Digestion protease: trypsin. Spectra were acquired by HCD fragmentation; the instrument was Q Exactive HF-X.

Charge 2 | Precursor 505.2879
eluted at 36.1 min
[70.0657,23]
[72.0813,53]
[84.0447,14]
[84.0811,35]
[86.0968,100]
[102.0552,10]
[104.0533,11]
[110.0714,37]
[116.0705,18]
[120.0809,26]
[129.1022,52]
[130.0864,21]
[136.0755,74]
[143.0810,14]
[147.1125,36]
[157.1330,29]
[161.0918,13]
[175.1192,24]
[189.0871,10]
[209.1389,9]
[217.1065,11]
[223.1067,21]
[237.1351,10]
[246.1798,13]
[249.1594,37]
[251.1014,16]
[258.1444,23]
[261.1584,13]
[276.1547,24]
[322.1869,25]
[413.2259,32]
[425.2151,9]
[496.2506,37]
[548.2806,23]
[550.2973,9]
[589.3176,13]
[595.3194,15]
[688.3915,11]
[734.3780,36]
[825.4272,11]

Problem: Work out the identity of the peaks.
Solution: y1 (147.1125), y2 (276.1547), y5 (589.3176), y6 (688.3915), y7++ (413.2259), b3 (322.1869), y1-H2O (129.1022), y1-NH3 (130.0864), y2-H2O (258.1444), a2 (157.1330), internal HV-CO (209.1389), internal HV (237.1351), imm. V (72.0813), imm. E-H2O (84.0447), imm. K-NH3 (84.0811), imm. L/I (86.0968), imm. E (102.0552), imm. H (110.0714)

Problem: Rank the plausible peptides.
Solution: AIHVVVDEK (very high, 99%)

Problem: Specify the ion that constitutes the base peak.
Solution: m/z 86.0968: imm. L/I, the immonium ion of leucine or isoleucine.